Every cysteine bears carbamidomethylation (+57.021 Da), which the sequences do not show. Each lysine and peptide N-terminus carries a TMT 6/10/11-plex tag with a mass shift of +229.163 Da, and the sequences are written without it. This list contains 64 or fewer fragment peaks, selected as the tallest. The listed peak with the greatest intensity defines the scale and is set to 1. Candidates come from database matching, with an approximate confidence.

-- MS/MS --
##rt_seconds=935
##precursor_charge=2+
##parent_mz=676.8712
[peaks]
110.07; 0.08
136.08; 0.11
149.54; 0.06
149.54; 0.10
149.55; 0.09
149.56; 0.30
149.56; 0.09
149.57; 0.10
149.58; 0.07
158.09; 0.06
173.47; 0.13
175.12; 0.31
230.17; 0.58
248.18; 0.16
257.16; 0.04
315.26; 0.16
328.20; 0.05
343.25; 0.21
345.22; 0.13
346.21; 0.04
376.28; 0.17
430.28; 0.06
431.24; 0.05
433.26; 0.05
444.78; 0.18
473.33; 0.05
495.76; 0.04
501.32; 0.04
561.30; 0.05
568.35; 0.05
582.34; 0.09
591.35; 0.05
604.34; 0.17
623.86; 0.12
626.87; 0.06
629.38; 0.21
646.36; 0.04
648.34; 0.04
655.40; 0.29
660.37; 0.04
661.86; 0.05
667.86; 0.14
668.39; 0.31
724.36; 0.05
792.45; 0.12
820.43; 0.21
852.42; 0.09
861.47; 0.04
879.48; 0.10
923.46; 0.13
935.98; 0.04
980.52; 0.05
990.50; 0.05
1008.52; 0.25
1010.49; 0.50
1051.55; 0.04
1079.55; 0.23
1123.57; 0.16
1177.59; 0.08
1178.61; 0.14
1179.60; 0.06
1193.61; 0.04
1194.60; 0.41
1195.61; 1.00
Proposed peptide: ISAQYSQ(deam)AVR (prob. 99%)
PTMs: deamidation on Q7 | Explained intensity: 44% | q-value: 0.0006 | Protein: SGNH hydrolase-type esterase domain-containing protein (CTHT_0024070, G0S548) | Protein positions: 152-161 | Measured neutral mass: 1351.728 Da | Order not shown by the fragments: none
Peak annotations: imm Y at 136.08, y1-17 at 158.09, y1 at 175.12, intact tag at 230.17, y2-17 at 257.16, a1 at 315.26, y3-17 at 328.20, b1 at 343.25, y3 at 345.22, b2 at 430.28, a3 at 473.33, b3 at 501.32, y5 at 561.30, b4 at 629.38, prec-18^2 at 667.86, y6 at 724.36, b5 at 792.45, y7 at 852.42, b6-18 at 861.47, b6 at 879.48, y8 at 923.46, a7 at 980.52, b7-18 at 990.50, b7 at 1008.52, y9 at 1010.49, a8 at 1051.55, b8 at 1079.55, b9 at 1178.61

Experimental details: organism=Thermochaetoides thermophila. Sample conditions: strain: CGMCC 3.17990; material: mycelium; medium: CCM medium; time: 3 days growth; temperature: 30, 50 and 55 °C mixed in one TMT set; fraction: 3. The digest was prepared with trypsin. Acquired on Q Exactive Plus with HCD.